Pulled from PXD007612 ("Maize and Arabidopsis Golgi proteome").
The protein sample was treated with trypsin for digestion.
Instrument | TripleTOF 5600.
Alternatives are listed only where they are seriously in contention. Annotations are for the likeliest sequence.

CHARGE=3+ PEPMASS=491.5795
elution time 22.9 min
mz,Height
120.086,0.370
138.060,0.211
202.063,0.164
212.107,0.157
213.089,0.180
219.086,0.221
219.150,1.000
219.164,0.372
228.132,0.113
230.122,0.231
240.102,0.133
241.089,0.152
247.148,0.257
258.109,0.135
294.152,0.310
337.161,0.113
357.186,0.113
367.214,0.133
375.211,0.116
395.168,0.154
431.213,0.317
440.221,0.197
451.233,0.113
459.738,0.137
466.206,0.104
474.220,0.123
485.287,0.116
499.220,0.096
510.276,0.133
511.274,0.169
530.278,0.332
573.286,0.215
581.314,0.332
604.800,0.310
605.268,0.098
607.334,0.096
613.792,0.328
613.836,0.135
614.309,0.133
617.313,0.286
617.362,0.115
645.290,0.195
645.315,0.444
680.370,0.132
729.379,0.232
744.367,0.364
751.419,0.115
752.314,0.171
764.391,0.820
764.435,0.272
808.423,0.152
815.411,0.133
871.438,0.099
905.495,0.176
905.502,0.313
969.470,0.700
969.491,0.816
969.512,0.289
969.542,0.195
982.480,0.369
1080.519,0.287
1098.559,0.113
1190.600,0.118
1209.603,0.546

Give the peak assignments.
219.15 -> a2, 969.49 -> y9, 1209.60 -> y11-NH3, 645.32 -> y5, 120.09 -> a1, 744.37 -> y6, 530.28 -> y4, 581.31 -> b11-H2O 2+, 613.79 -> y11 2+, 431.21 -> y3, 604.80 -> y11-H2O 2+, 294.15 -> y2, 1080.52 -> y10-H2O, 247.15 -> b2, 729.38 -> b7, 440.22 -> int PGAVD, 905.50 -> y9-CH4SO, 367.21 -> y3-CH4SO, 815.41 -> y7, 375.21 -> b3, 751.42 -> y7-CH4SO, 357.19 -> b3-H2O, 451.23 -> int VDVH, 1098.56 -> y10, 605.27 -> y11-NH3 2+

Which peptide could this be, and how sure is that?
{"FVQEPGAVDVHM[Oxidation]K": "secure"}

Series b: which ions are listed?
b2, b3 and b7.

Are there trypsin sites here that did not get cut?
Zero missed sites.